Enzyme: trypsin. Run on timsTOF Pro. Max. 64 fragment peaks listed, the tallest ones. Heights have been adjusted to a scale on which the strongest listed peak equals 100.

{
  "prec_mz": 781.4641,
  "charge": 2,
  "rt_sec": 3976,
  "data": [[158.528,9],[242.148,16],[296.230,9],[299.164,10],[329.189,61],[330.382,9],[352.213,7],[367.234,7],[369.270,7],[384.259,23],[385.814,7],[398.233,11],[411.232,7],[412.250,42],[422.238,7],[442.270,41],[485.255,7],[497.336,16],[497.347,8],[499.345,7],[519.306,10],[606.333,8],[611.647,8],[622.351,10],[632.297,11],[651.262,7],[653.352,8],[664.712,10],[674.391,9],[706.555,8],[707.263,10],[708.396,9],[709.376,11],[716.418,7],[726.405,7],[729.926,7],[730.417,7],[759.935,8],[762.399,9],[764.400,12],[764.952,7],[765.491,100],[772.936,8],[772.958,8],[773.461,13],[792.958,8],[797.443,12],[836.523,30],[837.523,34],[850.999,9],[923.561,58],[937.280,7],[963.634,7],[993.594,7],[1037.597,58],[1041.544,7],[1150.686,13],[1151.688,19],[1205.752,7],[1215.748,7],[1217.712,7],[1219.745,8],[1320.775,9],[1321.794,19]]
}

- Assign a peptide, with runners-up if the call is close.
    LQGLLNSAPLLLPGR (0.99)

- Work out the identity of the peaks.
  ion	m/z
y3	329.189
y4	442.270
y7	765.491
y8	836.523
y9	923.561
y10	1037.597
y10++	519.306
y11	1150.686
y13	1320.775
b2	242.148
b3	299.164
b4	412.250
b7	726.405
b8	797.443
y14-NH3++	716.418
b6-NH3	622.351
b7-H2O	708.396
b7-NH3	709.376
b12-H2O	1215.748
p-NH3++	772.958
int GLLN	398.233
p-NH3++ isotope	773.461